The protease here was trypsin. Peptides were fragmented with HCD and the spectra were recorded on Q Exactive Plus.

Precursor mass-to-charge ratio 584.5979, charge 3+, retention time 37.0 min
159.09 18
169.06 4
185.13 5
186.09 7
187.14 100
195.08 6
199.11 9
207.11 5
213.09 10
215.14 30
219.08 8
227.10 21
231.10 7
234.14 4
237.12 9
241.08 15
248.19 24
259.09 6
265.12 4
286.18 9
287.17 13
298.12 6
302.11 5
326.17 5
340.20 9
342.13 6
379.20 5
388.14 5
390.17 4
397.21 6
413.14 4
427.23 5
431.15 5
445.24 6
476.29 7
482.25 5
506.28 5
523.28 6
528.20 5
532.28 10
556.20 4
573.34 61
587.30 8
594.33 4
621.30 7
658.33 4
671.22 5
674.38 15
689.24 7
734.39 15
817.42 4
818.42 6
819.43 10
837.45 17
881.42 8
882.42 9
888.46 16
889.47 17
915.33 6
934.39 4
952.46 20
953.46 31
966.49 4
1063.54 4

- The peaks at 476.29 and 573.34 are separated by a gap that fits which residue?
  The spacing of 97.05 matches proline (P), whose residue mass is 97.05.

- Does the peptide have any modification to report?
  Yes, it carries a diglycine remnant of ubiquitin on K11.

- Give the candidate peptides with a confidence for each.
  EEEWDPEYTPK[GG]SK (0.99)

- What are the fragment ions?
  Imm-W	159.09
a2+	231.10
y2+	234.14
b2-H2O+	241.08
b2+	259.09
y4++	287.17
int(DPE)	342.13
b3+	388.14
int(PEY)	390.17
int(PK[GG]S)	427.23
y3+	476.29
y8-H2O++	523.28
y8++	532.28
b4-H2O+	556.20
y4+	573.34
b5-H2O+	671.22
y5+	674.38
b5+	689.24
y6-H2O+	819.43
y6+	837.45
b7+	915.33
y7+	966.49
y8+	1063.54

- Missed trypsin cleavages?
  No, none.